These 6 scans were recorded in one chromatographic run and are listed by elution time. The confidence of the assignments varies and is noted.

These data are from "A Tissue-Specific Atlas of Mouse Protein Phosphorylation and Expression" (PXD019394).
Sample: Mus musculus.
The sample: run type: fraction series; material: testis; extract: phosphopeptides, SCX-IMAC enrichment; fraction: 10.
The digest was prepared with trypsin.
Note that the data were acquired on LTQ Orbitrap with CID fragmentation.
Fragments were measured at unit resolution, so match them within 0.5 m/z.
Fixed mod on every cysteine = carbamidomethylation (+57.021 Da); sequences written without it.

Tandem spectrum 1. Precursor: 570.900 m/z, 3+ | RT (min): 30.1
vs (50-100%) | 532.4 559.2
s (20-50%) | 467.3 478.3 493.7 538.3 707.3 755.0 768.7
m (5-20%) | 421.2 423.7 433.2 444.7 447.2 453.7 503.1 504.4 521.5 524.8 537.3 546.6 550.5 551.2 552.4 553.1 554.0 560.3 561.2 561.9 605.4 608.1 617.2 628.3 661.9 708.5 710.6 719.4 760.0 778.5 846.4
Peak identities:
421.2: y3 +FVR
478.3: y4 +G
707.3: y6 +ND
778.5: y7 +A
433.2: y8²⁺ +S
846.4: b8
423.7: b8²⁺
467.3: b9²⁺ +S
617.2: b12²⁺ +AND
719.4: b14²⁺ +GF
453.7: b10-H3PO4²⁺
538.3: p-H3PO4³⁺
708.5: y6+i
Proposed sequence: HSGPNS(ph)ADSANDGFVR (toss-up, 55%); or HS(ph)GPNSADSANDGFVR (toss-up, 45%)
The fragments leave the site open.

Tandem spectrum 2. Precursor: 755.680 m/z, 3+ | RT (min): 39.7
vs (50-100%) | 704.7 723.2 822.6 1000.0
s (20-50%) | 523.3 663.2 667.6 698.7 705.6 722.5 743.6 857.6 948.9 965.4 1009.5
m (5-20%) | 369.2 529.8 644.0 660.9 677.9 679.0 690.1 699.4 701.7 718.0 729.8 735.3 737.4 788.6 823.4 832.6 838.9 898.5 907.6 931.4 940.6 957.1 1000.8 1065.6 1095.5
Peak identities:
369.2: y3 +PPR
523.3: y5 +PG
690.1: y6 +S(ph)
832.6: y8 +AA
931.4: y9 +V
1095.5: b8
788.6: b14²⁺
948.9: b17²⁺ or b18-H3PO4²⁺
723.2: p-H3PO4³⁺
Proposed sequence: RYWEEETTPAAVAAS(ph)PGPPR (very likely, 90%)

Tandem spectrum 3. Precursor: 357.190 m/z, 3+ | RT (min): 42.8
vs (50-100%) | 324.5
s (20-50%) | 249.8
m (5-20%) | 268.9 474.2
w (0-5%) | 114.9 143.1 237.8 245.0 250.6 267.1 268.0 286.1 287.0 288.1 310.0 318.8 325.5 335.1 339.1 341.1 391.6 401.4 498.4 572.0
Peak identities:
288.1: y2 +IR
401.4: y3 +L
498.4: y4 +P
249.8: y4²⁺
572.0: b4
287.0: b4²⁺
391.6: b6²⁺ +PL
474.2: b4-H3PO4
324.5: p-H3PO4³⁺
Proposed sequence: RTS(ph)FPLIR (toss-up, 55%); or RT(ph)SFPLIR (long shot, 35%)
The fragments leave the site open.

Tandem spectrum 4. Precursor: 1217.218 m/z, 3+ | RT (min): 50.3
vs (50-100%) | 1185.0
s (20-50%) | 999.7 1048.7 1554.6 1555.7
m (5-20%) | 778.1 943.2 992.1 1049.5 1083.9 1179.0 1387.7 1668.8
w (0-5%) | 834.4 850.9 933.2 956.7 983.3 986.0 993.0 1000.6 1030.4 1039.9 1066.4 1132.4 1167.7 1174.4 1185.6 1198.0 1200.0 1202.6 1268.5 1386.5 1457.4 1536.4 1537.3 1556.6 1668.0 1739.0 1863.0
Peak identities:
1386.5: y13
1554.6: y15 +PA
778.1: y15²⁺
1668.0: y16 +L
1739.0: y17 +A
956.7: b16²⁺
1048.7: b18²⁺ +AL
1387.7: b26²⁺
850.9: b15-H3PO4²⁺
943.2: b17-H3PO4²⁺
999.7: b18-H3PO4²⁺
1167.7: b22-H3PO4²⁺
992.1: y19²⁺ or b17²⁺
1185.0: p-H3PO4³⁺
1555.7: y15+i
1668.8: y16+i
Proposed sequence: TEGS(ph)PERATREDEEMLALPAPAEAAAESENLER (likely, 75%); or TEGSPERAT(ph)REDEEMLALPAPAEAAAESENLER (long shot, 5%); or T(ph)EGSPERATREDEEMLALPAPAEAAAESENLER (long shot, 5%)
The fragments leave the site open.

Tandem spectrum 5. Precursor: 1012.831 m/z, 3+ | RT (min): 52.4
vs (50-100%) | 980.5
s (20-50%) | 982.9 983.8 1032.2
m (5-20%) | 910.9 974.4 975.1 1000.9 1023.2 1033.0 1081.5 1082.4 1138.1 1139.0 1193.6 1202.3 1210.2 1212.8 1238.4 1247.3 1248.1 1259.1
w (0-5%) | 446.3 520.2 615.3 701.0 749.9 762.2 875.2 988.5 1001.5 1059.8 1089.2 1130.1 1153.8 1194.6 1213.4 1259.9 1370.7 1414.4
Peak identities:
446.3: y4
749.9: y13²⁺
1032.2: y18²⁺
1081.5: y19²⁺ +V
1138.1: y20²⁺ +L
1259.1: y22²⁺ +LE
520.2: b5
1212.8: b22²⁺
701.0: y13-H3PO4²⁺
1023.2: y18-H2O²⁺
1089.2: y20-H3PO4²⁺
1153.8: y21-H3PO4²⁺
1193.6: y21-H2O²⁺
1210.2: y22-H3PO4²⁺
1414.4: y26-H3PO4²⁺
615.3: b6-H2O
1247.3: b23-H3PO4²⁺
974.4: b9 or y17-H2O²⁺
980.5: p-H3PO4³⁺
Proposed sequence: (pyro)-QPPLTLELVPNHTDSLNSSQRLS(ph)PSSR (toss-up, 60%); or (pyro)-QPPLTLELVPNHTDS(ph)LNSSQRLSPSSR (long shot, 10%); or (pyro)-QPPLTLELVPNHTDSLNSS(ph)QRLSPSSR (long shot, 10%); or (pyro)-QPPLTLELVPNHTDSLNS(ph)SQRLSPSSR (long shot, 10%); or anything else (long shot, 10%)
The fragments leave the site open.

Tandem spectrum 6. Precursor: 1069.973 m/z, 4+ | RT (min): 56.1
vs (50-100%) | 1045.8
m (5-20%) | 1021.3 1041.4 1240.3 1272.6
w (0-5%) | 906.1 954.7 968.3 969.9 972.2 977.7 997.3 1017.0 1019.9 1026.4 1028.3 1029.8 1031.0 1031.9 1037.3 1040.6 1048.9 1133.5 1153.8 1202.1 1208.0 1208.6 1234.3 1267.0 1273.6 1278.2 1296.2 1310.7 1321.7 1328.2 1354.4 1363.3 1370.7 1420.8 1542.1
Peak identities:
1272.6: y33³⁺
1045.8: p-H3PO4⁴⁺
Proposed sequence: S(ph)KS(ph)PPPPEEEAKDEEEDQTLVNLDTYTSDLHFQISK (long shot, 20%); or SKS(ph)PPPPEEEAKDEEEDQTLVNLDTYTSDLHFQIS(ph)K (long shot, 15%); or SKS(ph)PPPPEEEAKDEEEDQTLVNLDTYTS(ph)DLHFQISK (long shot, 10%); or S(ph)KSPPPPEEEAKDEEEDQTLVNLDTYTSDLHFQIS(ph)K (long shot, 5%); or anything else (toss-up, 50%)
The fragments leave the site open.